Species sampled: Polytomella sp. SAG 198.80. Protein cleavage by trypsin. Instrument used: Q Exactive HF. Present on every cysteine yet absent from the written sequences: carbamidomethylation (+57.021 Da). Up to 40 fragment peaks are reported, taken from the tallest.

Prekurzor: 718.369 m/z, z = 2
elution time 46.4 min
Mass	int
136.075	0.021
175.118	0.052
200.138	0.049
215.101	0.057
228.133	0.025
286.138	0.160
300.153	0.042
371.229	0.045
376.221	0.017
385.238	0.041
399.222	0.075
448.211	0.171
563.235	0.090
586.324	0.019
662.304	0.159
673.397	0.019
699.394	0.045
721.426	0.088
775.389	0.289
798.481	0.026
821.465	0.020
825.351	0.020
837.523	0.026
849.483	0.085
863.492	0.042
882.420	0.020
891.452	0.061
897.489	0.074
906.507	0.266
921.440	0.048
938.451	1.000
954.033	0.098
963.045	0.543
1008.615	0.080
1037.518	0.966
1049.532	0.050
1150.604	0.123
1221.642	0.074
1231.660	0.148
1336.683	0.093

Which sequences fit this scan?
VDAIVYLVDSADR - almost certain

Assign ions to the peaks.
136.08 Y immonium, 175.12 y1, 215.10 b2, 286.14 b3, 300.15 int(DAI), 371.23 a4, 376.22 int(IVY), 399.22 b4, 448.21 y4, 563.24 y5, 662.30 y6, 775.39 y7, 938.45 y8, 1037.52 y9, 1150.60 y10, 1221.64 y11